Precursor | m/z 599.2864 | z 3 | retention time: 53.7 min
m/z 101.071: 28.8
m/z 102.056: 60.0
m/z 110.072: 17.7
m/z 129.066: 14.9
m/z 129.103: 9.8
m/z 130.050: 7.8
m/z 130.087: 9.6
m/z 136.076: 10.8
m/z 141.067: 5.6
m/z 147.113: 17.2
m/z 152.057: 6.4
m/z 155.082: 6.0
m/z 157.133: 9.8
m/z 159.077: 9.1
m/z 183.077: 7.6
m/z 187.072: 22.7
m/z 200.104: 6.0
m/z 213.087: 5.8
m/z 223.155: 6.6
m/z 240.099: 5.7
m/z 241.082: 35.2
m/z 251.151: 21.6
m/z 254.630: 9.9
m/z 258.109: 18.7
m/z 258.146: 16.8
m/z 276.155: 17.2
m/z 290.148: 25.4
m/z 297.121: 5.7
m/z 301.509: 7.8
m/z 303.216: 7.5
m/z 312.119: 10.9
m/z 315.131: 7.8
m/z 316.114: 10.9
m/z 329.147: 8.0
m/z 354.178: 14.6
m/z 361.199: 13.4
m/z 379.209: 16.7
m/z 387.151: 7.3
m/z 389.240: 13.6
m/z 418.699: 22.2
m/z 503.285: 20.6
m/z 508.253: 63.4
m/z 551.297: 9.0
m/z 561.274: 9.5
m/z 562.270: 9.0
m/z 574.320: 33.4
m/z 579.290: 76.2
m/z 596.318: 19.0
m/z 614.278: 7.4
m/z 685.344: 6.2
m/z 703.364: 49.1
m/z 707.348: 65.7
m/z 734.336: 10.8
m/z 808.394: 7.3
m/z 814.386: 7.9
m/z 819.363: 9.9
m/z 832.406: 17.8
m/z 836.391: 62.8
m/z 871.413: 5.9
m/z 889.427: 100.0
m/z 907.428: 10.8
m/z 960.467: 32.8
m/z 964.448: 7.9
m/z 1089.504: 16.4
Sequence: HLQEAQEAGEEANIEK - very strong, 99%
Elemental formula: C74H118N22O30 | Calculated mass: 1794.8384 Da | Bonds covered: 14 of 15 | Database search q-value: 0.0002 | Source protein: Flap endonuclease 1 (FEN1, Q5ZLN4) | Protein positions: 110-125 | Organism: Gallus gallus | Order not fixed by the main ion series: H1-L2
Fragment ions: 101.07 -> imm(Q) | 102.06 -> imm(E) | 110.07 -> imm(H) | 129.07 -> internal AG | 129.10 -> y1-H2O | 130.09 -> y1-NH3 | 147.11 -> y1 | 159.08 -> internal GE-CO | 187.07 -> internal GE | 200.10 -> internal AQ | 223.16 -> a2 | 240.10 -> internal QE-H2O | 251.15 -> b2 | 254.63 -> b4++ | 258.11 -> internal QE | 258.15 -> y2-H2O | 276.16 -> y2 | 290.15 -> b5++ | 297.12 -> internal EAN-H2O | 315.13 -> internal EAN | 316.11 -> internal GEE | 329.15 -> internal QEA | 354.18 -> b6++ | 361.20 -> b3-H2O | 379.21 -> b3 | 387.15 -> internal EAGE | 389.24 -> y3 | 418.70 -> b7++ | 503.29 -> y4 | 508.25 -> b4 | 551.30 -> a5 | 561.27 -> b5-H2O | 574.32 -> y5 | 579.29 -> b5 | 703.36 -> y6 | 707.35 -> b6 | 808.39 -> a7 | 819.36 -> b7-NH3 | 832.41 -> y7 | 836.39 -> b7 | 871.41 -> y8-H2O | 889.43 -> y8 | 907.43 -> b8 | 960.47 -> y9 | 964.45 -> b9 | 1089.50 -> y10

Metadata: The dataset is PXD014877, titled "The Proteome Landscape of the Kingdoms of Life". Recorded for this sample: organism: Gallus gallus; fraction: high-pH fraction 7. enzyme=trypsin. Run on Q Exactive, fragmented with HCD.